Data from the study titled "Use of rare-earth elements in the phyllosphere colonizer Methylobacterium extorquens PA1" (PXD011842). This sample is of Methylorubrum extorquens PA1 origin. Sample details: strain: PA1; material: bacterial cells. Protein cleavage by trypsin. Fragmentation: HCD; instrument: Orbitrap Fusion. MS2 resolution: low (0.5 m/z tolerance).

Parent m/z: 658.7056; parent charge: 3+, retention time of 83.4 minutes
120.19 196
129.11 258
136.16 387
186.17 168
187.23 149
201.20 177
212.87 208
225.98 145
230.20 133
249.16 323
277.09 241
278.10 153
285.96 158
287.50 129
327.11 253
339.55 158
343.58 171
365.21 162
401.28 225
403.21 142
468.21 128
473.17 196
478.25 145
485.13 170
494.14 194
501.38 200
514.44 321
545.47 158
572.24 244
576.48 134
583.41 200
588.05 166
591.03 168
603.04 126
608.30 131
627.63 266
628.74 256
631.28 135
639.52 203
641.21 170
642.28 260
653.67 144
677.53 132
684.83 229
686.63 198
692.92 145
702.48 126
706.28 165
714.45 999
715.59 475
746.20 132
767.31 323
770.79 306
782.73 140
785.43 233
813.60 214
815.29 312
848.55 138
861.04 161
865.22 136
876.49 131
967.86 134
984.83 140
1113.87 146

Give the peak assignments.
- 401.28: y3 +LLR
- 201.20: y3²⁺
- 514.44: y4 +I
- 627.63: y5 +I
- 714.45: y6 +S
- 813.60: y7 +V
- 984.83: y9 +GN
- 277.09: b2 +YI
- 249.16: a2
- 572.24: b5-NH3 or b11-H2O²⁺
- 136.16: imm(Y)
- 715.59: y6 13C

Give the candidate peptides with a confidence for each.
YIAQLESGQGNVSIILLR
Match confidence: secure
Other possibilities: none close